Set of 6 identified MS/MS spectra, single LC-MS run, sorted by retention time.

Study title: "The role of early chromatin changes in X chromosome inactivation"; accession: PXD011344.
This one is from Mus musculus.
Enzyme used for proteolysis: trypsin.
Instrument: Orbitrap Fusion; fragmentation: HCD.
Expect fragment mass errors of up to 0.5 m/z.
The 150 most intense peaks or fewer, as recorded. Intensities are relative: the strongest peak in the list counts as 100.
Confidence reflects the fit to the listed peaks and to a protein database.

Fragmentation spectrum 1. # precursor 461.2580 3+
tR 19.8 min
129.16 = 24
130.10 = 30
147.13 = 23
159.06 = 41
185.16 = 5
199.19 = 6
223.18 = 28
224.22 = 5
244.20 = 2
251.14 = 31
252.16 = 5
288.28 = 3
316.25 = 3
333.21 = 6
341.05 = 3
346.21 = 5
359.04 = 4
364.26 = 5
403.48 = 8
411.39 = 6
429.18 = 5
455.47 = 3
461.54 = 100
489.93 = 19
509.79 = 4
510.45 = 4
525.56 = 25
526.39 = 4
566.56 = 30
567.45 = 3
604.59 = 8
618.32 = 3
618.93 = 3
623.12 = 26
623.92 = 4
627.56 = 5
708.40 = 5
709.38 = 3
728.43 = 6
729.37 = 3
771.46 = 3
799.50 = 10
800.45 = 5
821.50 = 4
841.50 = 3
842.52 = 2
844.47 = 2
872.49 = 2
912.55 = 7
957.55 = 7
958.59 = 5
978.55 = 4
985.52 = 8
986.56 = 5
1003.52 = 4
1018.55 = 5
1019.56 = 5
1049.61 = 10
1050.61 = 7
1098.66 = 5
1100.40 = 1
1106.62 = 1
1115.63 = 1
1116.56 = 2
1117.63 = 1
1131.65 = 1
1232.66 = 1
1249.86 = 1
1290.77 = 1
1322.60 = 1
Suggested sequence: HLITVREEAWK
Confidence: 0.99
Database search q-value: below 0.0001 | Protein: Supervillin (Svil, Q8K4L3) | Neutral mass: 1380.752 Da
Labelled peaks: 147.13 is y1; 333.21 is y2; 1018.55 is y8; 509.79 is y8²⁺; 1131.65 is y9; 566.56 is y9²⁺; 623.12 is y10²⁺; 251.14 is b2; 364.26 is b3; 978.55 is b8; 489.93 is b8²⁺; 1049.61 is b9; 525.56 is b9²⁺; 618.32 is b10²⁺; 129.16 is y1-H2O; 130.10 is y1-NH3; 316.25 is y2-NH3; 346.21 is b3-H2O; 223.18 is a2; 455.47 is precursor-H2O³⁺; 159.06 is immonium W; 1050.61 is b9 isotope

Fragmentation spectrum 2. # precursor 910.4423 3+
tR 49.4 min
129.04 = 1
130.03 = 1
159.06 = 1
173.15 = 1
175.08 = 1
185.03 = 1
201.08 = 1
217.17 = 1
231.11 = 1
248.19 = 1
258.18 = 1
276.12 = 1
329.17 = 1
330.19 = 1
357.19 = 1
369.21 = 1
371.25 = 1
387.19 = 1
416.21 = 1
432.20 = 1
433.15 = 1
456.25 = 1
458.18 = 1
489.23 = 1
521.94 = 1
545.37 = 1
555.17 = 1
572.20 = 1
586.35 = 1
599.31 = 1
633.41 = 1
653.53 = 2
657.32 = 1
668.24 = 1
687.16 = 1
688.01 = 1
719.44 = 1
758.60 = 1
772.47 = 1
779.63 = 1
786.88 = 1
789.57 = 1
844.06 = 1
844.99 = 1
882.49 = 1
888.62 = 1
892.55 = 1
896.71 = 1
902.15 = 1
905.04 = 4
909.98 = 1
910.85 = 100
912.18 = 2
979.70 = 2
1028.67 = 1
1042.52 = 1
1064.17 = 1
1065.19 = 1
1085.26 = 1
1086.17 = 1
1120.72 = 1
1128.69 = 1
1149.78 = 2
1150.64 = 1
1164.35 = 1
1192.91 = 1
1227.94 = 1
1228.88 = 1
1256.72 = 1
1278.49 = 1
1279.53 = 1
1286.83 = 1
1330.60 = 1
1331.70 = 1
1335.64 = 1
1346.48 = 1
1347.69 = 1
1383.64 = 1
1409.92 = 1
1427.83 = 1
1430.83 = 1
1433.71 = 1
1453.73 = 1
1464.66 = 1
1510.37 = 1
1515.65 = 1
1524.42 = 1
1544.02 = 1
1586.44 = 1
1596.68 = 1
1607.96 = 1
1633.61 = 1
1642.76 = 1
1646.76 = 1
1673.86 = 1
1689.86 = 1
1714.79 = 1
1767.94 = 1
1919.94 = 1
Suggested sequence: SLQEQADAAEERAGSLQRELDQER
Confidence: 0.99
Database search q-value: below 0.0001 | Protein: Tropomyosin 1, alpha (Tpm1, E9Q455) | Neutral mass: 2728.305 Da
Labelled peaks: 175.08 is y1; 432.20 is y3; 789.57 is y6; 1330.60 is y11; 779.63 is y13²⁺; 979.70 is y17²⁺; 653.53 is y17³⁺; 201.08 is b2; 329.17 is b3; 458.18 is b4; 586.35 is b5; 657.32 is b6; 1149.78 is b21²⁺; 1278.49 is b23²⁺; 1383.64 is y12-H2O; 173.15 is a2; 433.15 is y3 isotope; 1331.70 is y11 isotope

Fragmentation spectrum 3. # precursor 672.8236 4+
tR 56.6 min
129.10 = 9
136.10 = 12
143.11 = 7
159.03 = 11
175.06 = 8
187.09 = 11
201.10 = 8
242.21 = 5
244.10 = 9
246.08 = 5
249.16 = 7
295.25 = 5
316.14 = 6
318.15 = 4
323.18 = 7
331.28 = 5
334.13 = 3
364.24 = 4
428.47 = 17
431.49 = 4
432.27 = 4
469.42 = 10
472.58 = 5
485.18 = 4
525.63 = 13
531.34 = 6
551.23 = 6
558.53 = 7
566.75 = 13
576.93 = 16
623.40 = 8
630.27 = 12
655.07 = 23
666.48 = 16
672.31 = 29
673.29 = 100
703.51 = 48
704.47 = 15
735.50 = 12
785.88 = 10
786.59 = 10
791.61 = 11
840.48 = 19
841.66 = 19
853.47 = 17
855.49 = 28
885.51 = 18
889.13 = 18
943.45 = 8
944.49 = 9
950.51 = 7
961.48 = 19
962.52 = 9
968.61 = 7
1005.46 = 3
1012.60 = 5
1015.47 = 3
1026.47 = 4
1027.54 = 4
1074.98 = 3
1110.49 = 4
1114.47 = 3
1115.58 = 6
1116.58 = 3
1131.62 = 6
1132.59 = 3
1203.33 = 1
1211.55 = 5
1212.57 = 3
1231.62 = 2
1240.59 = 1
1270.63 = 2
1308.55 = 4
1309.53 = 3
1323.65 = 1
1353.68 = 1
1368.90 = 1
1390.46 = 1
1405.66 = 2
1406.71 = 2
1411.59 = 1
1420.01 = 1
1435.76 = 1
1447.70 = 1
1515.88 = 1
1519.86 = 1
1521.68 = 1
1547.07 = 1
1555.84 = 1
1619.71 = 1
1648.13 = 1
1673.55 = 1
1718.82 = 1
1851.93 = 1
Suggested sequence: MWGRVPFSPGPAPPPHMGELDQER
Confidence: 0.99
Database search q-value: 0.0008 | Protein: GRB10-interacting GYF protein 2 (Gigyf2, Q6Y7W8) | Neutral mass: 2687.265 Da
Labelled peaks: 175.06 is y1; 432.27 is y3; 1114.47 is y9; 1211.55 is y10; 1308.55 is y11; 1405.66 is y12; 703.51 is y12²⁺; 469.42 is y12³⁺; 525.63 is y14³⁺; 576.93 is y16³⁺; 853.47 is y23³⁺; 318.15 is b2; 531.34 is b4; 630.27 is b5; 316.14 is b5²⁺; 364.24 is b6²⁺; 961.48 is b8; 1115.58 is b10; 558.53 is b10²⁺; 950.51 is b18²⁺; 1015.47 is b19²⁺; 855.49 is y16-H2O²⁺; 943.45 is b8-H2O; 944.49 is b8-NH3; 655.07 is y11²⁺ or y18³⁺; 159.03 is immonium W; 962.52 is b8 isotope; 1116.58 is b10 isotope; 1309.53 is y11 isotope; 1406.71 is y12 isotope

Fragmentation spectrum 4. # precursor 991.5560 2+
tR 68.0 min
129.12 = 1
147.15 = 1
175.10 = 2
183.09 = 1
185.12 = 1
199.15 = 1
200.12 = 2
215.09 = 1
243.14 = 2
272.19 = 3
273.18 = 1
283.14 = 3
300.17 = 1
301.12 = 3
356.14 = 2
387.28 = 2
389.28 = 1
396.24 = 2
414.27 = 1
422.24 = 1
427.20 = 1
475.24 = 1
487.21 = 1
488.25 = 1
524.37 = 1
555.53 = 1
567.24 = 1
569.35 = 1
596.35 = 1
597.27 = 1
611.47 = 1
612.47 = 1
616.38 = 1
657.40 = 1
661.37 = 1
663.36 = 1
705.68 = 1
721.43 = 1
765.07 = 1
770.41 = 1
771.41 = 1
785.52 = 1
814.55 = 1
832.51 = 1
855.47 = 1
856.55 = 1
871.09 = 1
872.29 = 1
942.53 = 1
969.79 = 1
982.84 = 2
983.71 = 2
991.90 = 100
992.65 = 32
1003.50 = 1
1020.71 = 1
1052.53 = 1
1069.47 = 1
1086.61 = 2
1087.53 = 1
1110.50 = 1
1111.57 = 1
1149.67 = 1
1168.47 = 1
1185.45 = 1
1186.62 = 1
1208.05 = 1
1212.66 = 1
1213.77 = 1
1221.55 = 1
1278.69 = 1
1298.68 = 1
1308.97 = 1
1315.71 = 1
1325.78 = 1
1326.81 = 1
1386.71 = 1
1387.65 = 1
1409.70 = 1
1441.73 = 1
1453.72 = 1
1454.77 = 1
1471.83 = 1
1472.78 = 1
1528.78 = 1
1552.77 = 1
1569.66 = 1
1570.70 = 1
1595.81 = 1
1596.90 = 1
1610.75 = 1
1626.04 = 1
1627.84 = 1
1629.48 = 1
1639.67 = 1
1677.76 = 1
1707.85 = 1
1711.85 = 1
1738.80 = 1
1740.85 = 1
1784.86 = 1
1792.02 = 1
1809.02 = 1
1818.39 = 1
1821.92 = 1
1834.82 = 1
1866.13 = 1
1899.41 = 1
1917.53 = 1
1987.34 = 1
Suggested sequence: SRLGNELPLAVASTADLVR
Confidence: 0.99
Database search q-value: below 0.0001 | Protein: Ribosomal biogenesis protein LAS1L (Las1l, A2BE28) | Neutral mass: 1981.097 Da
Labelled peaks: 175.10 is y1; 387.28 is y3; 832.51 is y8; 1212.66 is y12; 1325.78 is y13; 663.36 is y13²⁺; 1626.04 is y16; 414.27 is b4; 657.40 is b6; 770.41 is b7; 1221.55 is b12; 611.47 is b12²⁺; 1409.70 is b14; 1595.81 is b16; 396.24 is b4-H2O; 982.84 is precursor-H2O²⁺; 1213.77 is y12 isotope; 1326.81 is y13 isotope

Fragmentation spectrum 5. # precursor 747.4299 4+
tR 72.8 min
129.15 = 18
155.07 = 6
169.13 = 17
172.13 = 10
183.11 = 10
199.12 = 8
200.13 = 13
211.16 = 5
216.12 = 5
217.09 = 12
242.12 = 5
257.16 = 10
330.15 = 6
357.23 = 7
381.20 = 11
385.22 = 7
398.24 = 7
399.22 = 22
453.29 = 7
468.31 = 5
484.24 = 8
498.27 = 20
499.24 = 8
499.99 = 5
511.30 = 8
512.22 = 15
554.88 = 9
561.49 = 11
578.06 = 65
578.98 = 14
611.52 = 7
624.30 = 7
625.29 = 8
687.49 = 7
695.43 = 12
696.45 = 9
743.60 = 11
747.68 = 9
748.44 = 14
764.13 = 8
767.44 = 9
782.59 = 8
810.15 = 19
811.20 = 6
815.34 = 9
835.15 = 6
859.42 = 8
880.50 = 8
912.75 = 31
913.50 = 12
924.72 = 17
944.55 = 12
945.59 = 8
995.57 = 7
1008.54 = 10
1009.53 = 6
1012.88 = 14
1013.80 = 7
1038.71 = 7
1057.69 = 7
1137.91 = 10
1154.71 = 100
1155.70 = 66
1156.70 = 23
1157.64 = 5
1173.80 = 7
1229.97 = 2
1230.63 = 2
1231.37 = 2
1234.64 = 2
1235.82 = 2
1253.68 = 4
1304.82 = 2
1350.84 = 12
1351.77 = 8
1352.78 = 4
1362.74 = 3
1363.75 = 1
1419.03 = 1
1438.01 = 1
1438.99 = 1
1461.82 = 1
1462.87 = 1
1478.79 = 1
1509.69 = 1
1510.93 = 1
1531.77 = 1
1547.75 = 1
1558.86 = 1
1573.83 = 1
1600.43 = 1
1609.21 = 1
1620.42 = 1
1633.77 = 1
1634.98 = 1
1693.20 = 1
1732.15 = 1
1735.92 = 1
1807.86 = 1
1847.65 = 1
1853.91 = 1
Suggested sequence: QASEILAAQNLLQKQPVPLEQVEALKK
Confidence: 0.99
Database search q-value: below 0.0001 | Protein: Uveal autoantigen with coiled-coil domains and ankyrin repeats (Uaca, Q8CGB3) | Neutral mass: 2985.690 Da
Labelled peaks: 687.49 is y6; 944.55 is y8; 1057.69 is y9; 1154.71 is y10; 578.06 is y10²⁺; 1253.68 is y11; 1350.84 is y12; 1478.79 is y13; 924.72 is y16²⁺; 1137.91 is y20²⁺; 782.59 is y21³⁺; 1229.97 is y22²⁺; 200.13 is b2; 357.23 is b7²⁺; 912.75 is b9; 129.15 is y1-H2O; 257.16 is y2-H2O; 183.11 is b2-NH3; 398.24 is b4-H2O; 399.22 is b4-NH3; 511.30 is b5-H2O; 512.22 is b5-NH3; 624.30 is b6-H2O; 625.29 is b6-NH3; 695.43 is b7-H2O; 767.44 is b8-NH3; 1008.54 is b10-H2O; 1234.64 is b12-H2O; 1362.74 is b13-H2O; 810.15 is b15-H2O²⁺; 172.13 is a2; 945.59 is y8 isotope; 1155.70 is y10 isotope; 1351.77 is y12 isotope

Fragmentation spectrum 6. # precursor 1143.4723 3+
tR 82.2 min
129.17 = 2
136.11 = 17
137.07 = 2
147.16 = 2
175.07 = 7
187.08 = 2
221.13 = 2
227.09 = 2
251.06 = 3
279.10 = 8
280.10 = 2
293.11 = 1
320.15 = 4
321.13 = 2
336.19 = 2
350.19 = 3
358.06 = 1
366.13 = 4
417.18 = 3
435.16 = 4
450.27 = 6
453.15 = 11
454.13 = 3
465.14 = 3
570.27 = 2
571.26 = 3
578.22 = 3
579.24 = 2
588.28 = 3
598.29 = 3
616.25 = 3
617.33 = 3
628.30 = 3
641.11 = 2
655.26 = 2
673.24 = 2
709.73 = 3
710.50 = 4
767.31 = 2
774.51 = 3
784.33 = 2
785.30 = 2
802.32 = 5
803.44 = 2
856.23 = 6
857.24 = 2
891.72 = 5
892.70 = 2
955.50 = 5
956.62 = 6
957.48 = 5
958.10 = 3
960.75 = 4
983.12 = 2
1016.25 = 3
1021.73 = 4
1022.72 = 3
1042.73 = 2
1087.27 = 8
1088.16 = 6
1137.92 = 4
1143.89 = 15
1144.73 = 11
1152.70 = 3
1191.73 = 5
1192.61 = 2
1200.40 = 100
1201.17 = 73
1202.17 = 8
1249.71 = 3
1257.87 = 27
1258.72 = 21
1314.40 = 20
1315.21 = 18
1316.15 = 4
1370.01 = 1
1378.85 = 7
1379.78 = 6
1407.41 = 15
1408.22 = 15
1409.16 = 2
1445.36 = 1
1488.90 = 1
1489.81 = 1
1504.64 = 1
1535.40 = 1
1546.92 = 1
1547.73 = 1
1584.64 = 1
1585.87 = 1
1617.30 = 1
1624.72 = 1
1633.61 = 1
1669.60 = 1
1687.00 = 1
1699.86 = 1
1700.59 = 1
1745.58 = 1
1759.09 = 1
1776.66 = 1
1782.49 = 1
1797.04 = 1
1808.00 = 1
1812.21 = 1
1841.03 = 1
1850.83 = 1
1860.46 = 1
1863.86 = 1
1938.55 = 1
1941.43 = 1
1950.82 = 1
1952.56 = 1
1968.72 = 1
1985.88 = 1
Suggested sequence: SSYDYGELDPEMEMAYEGQYDAYRDQFR
Confidence: 0.99
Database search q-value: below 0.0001 | Protein: A-kinase anchor protein 8-like (Akap8l, Q9R0L7) | Neutral mass: 3427.395 Da
Labelled peaks: 450.27 is y3; 955.50 is y7; 709.73 is y11²⁺; 891.72 is y14²⁺; 1021.73 is y16²⁺; 1087.27 is y17²⁺; 1200.40 is y19²⁺; 1257.87 is y20²⁺; 1314.40 is y21²⁺; 1378.85 is y22²⁺; 1407.41 is y23²⁺; 453.15 is b4; 616.25 is b5; 802.32 is b7; 320.15 is b3-H2O; 435.16 is b4-H2O; 598.29 is b5-H2O; 784.33 is b7-H2O; 147.16 is a2; 136.11 is immonium Y; 454.13 is b4 isotope; 803.44 is b7 isotope